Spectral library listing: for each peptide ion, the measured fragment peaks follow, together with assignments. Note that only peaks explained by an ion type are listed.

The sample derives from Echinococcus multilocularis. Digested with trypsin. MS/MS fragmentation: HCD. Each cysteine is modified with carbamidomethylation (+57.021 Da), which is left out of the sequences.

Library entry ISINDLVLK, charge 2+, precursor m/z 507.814
moz 72.081; h 108; annotation Imm-V,
moz 84.081; h 56; annotation Imm-K-NH3,
moz 86.097; h 999; annotation Imm-L/I,
moz 87.056; h 12; annotation Imm-N,
moz 129.102; h 74; annotation y(1)-H2O+,
moz 130.086; h 29; annotation y(1)-NH3+,
moz 147.113; h 66; annotation y(1)+,
moz 173.129; h 183; annotation a(2)+,
moz 183.113; h 18; annotation b(2)-H2O+,
moz 185.165; h 28; annotation internal LV-CO,
moz 201.123; h 105; annotation b(2)+,
moz 213.160; h 18; annotation internal LV,
moz 229.120; h 15; annotation internal DL,
moz 230.077; h 23; annotation internal ND,
moz 260.197; h 66; annotation y(2)+,
moz 315.168; h 11; annotation internal SIN,
moz 328.187; h 17; annotation internal DLV,
moz 343.161; h 107; annotation internal IND,
moz 359.265; h 42; annotation y(3)+,
moz 411.222; h 12; annotation b(4)-NH3+,
moz 428.252; h 12; annotation b(4)+,
moz 430.191; h 29; annotation internal SIND,
moz 442.229; h 56; annotation internal NDLV,
moz 456.242; h 25; annotation internal INDL,
moz 472.351; h 26; annotation y(4)+,
moz 525.266; h 28; annotation b(5)-H2O+,
moz 543.276; h 29; annotation b(5)+,
moz 587.379; h 24; annotation y(5)+,
moz 701.418; h 75; annotation y(6)+,
moz 814.504; h 54; annotation y(7)+,
moz 901.534; h 96; annotation y(8)+
Probability: 0.99